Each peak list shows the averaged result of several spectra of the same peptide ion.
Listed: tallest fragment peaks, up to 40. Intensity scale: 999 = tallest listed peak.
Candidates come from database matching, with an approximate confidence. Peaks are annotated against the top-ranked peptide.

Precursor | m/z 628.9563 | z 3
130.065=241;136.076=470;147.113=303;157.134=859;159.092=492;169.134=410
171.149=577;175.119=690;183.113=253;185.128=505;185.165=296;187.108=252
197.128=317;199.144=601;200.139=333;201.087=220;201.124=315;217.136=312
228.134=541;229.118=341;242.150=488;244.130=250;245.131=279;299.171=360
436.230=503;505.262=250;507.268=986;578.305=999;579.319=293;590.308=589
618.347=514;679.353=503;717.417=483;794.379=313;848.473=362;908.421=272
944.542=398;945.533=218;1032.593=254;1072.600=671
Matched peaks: 175.119 (y1) | 436.230 (y3) | 507.268 (y4) | 578.305 (y5) | 679.353 (y6) | 794.379 (y7) | 908.421 (y8) | 229.118 (b2) | 201.124 (a2) | 244.130 (int(TAA))
First choice: LDFC[Carbamidomethyl]NLDVNDTAAFNR [near certain]
Modifications: carbamidomethylation on C4; Intensity explained: 30%

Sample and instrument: The sample analysed here came from Escherichia coli. Fragmentation by HCD.